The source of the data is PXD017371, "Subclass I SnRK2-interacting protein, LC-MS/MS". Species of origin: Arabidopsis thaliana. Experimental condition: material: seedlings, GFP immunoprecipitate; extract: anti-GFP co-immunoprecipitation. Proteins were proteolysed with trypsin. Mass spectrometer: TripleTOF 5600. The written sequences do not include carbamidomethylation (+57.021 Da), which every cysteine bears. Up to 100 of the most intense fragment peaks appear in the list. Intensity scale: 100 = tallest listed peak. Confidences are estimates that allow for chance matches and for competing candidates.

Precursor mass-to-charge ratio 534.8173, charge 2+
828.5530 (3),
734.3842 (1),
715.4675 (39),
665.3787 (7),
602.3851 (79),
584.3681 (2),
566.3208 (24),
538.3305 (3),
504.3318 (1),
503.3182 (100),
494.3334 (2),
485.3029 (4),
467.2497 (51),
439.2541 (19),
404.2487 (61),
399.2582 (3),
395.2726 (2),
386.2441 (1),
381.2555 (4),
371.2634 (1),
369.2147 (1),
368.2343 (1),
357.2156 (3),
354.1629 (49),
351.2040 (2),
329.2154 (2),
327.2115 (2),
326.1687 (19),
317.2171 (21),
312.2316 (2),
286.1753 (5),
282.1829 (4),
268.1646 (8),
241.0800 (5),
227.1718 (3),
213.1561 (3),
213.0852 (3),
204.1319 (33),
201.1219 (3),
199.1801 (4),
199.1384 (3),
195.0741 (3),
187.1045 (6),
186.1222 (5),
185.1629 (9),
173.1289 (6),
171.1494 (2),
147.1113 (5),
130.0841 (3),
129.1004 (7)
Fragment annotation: 147.11 = y(1); 204.13 = y(2); 317.22 = y(3); 404.25 = y(4); 503.32 = y(5); 602.39 = y(6); 715.47 = y(7); 828.55 = y(8); 241.08 = b(2); 354.16 = b(3); 467.25 = b(4); 566.32 = b(5); 665.38 = b(6); 129.10 = y(1)-H2O; 130.08 = y(1)-NH3; 186.12 = y(2)-H2O; 187.10 = y(2)-NH3; 386.24 = y(4)-H2O; 485.30 = y(5)-H2O; 584.37 = y(6)-H2O; 213.09 = a(2); 326.17 = a(3); 439.25 = a(4); 173.13 = SI-CO internal; 201.12 = SI internal; 268.16 = VVS-H2O internal; 286.18 = VVS internal; 399.26 = LVVS internal
Potential peptides:
1. [-17.0265]-QEILVVSIGK	0.99
PTMs: cyclisation to pyroglutamate on the N-terminus; Chemical formula: C49H85N11O15; Monoisotopic mass: 1067.6227 Da; Precursor mass error: -2.4 ppm; Precursor neutral mass: 1067.620 Da; Residues the ladder does not order: Q1-E2